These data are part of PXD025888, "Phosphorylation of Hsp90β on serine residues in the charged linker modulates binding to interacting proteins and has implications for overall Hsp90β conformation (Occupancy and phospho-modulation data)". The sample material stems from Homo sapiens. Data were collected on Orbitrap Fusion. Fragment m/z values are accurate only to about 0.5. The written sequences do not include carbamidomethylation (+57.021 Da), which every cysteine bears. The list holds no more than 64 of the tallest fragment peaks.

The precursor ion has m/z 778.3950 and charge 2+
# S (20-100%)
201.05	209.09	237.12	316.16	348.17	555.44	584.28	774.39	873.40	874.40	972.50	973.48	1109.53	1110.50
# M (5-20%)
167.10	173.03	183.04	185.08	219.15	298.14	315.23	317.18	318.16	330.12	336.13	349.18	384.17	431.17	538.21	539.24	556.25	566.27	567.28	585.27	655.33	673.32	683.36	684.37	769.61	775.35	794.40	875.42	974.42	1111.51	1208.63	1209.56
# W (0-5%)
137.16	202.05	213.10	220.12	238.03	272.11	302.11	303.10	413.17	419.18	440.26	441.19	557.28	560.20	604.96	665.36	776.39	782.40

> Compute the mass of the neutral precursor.
The calculation (m/z − 1.00728) × 2 returns 1554.775 Da.

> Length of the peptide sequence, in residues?
Peptide length = 13 residues.

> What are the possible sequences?
#1 EAFVHVVTLEDMR(+10.01) 99%

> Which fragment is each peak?
185.08,y(1)
316.16,y(2)
431.17,y(3)
560.20,y(4)
673.32,y(5)
774.39,y(6)
873.40,y(7)
972.50,y(8)
1109.53,y(9)
555.44,y(9)++
1208.63,y(10)
604.96,y(10)++
201.05,b(2)
348.17,b(3)
584.28,b(5)
683.36,b(6)
782.40,b(7)
167.10,y(1)-H2O
298.14,y(2)-H2O
413.17,y(3)-H2O
183.04,b(2)-H2O
330.12,b(3)-H2O
566.27,b(5)-H2O
665.36,b(6)-H2O
173.03,a(2)
419.18,a(4)
585.27,b(5) iso1
684.37,b(6) iso1
775.35,y(6) iso1
874.40,y(7) iso1
973.48,y(8) iso1
1110.50,y(9) iso1
1209.56,y(10) iso1

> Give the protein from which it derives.
RNA-binding protein 12 (RBM12, Q9NTZ6), residues 613 to 625.

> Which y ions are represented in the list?
y1, y2, y3, y4, y5, y6, y7, y8, y9 and y10.

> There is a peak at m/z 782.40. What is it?
The peak at m/z 782.40 is assigned to b(7), which represents the first 7 residues (EAFVHVV), charge 1+.

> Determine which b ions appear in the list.
b2, b3, b5, b6 and b7.